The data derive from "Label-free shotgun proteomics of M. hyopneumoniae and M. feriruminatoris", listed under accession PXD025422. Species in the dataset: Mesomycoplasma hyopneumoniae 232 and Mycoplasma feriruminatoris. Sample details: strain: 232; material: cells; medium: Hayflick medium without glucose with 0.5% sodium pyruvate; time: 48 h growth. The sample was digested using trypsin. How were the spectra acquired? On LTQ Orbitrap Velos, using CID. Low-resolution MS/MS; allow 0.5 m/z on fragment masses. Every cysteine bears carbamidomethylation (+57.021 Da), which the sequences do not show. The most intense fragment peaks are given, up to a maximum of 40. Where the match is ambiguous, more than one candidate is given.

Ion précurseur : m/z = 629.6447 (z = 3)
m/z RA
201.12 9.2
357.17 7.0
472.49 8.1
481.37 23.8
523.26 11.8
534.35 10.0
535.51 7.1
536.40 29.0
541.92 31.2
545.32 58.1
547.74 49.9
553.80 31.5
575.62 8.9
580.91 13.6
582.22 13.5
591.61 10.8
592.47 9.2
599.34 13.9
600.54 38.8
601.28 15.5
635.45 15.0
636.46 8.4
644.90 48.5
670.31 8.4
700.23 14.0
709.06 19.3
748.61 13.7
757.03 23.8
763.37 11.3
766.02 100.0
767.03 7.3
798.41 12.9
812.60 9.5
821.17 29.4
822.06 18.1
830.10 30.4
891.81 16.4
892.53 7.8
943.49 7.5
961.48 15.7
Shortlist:
1. DLQNQAQKPTQTSDQGK (99%)
Formula: C76H127N25O31
Mass error: -0.4 ppm
Intensity explained: 70%
Backbone bonds with an ion: 11 of 16
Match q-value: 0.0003
Protein match: PDxFFG protein (mhp165, Q601N7)
Protein positions: 391-407
Organism: Mesomycoplasma hyopneumoniae
Peaks accounted for:
m/z 534.35: y5
m/z 635.45: y6
m/z 763.37: y7
m/z 961.48: y9
m/z 481.37: y9++
m/z 545.32: y10++
m/z 644.90: y12++
m/z 709.06: y13++
m/z 766.02: y14++
m/z 830.10: y15++
m/z 591.61: y16+++
m/z 357.17: b3
m/z 599.34: b5
m/z 670.31: b6
m/z 798.41: b7
m/z 943.49: y9-H2O
m/z 472.49: y9-H2O++
m/z 536.40: y10-H2O++
m/z 600.54: y11-H2O++
m/z 757.03: y14-H2O++
m/z 821.17: y15-H2O++
m/z 582.22: b5-NH3
m/z 201.12: a2
m/z 553.80: y15+++ or b10-H2O++